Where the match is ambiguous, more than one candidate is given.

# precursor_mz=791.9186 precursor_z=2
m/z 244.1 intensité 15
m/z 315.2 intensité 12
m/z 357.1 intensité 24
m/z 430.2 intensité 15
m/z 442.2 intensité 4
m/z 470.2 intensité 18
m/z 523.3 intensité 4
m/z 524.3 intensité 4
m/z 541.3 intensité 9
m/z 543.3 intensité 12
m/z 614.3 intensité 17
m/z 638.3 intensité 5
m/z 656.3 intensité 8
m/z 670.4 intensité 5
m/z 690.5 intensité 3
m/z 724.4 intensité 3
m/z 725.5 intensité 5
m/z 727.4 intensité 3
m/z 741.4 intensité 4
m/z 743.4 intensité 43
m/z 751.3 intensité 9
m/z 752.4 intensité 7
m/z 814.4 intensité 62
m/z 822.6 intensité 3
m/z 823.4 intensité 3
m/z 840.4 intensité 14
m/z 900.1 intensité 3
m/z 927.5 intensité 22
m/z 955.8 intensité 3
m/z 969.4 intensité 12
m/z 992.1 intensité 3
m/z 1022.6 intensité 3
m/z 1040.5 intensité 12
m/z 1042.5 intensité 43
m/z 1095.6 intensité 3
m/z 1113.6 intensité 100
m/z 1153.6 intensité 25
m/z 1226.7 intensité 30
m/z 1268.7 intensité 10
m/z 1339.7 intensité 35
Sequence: DQLIADIAEAIDAPK
ID confidence: high
Modifications: none; Chemical formula: C69H115N17O25; Share of listed intensity explained: 95%
Ion assignments:
mz,ion
315.2,y3
430.2,y4
543.3,y5
614.3,y6
743.4,y7
814.4,y8
927.5,y9
1042.5,y10
1113.6,y11
1226.7,y12
1339.7,y13
670.4,y13 2+
357.1,b3
470.2,b4
541.3,b5
656.3,b6
840.4,b8
969.4,b9
1040.5,b10
1153.6,b11
1268.7,b12
1095.6,y11-H2O
523.3,b5-H2O
524.3,b5-NH3
638.3,b6-H2O
751.3,b7-H2O
822.6,b8-H2O
1022.6,b10-H2O
442.2,a4
741.4,a7
244.1,b2 or y2

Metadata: Digestion of the proteins employed trypsin. Fragmentation was done with CID. Fragment tolerance: 0.5 m/z.